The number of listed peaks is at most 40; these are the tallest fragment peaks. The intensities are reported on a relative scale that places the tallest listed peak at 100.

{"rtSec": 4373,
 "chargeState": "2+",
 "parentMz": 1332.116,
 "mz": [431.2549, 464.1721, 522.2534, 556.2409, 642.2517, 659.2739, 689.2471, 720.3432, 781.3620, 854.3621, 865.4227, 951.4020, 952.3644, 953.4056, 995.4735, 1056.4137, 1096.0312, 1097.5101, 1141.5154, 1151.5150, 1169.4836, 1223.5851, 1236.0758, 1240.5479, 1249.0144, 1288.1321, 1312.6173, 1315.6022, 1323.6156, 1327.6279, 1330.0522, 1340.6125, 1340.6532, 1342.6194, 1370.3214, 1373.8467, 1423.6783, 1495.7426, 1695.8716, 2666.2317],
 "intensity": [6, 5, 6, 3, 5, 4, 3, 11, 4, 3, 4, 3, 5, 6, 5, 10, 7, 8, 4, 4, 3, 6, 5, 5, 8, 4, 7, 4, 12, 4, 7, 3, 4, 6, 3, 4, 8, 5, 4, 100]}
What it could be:
1. GDNSVGEFYSIAVTNNFQQADTGTK	probable
Monoisotopic mass: 2662.2147 Da; Share of listed intensity explained: 26%; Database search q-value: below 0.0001; Organism: Flavobacterium johnsoniae; Residues the ladder does not order: G1-V5, G6-E7, F8-S10, I11-A12, V13-T14, F17-Q18, Q19-K25
Fragment assignments:
precursor-NH3(2+) 1323.6156
y7 720.3432
b10 1056.4137
y13 1423.6783
y20(2+) 1096.0312
y11 1223.5851
y9 995.4735
b9-NH3 952.3644
b12 1240.5479
b11-H2O 1151.5150
b7 659.2739
b9-H2O 951.4020

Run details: The biological source of the sample is Flavobacterium johnsoniae. Sample conditions: medium: CYE medium. The protein sample was treated with trypsin for digestion. Instrument | timsTOF Pro.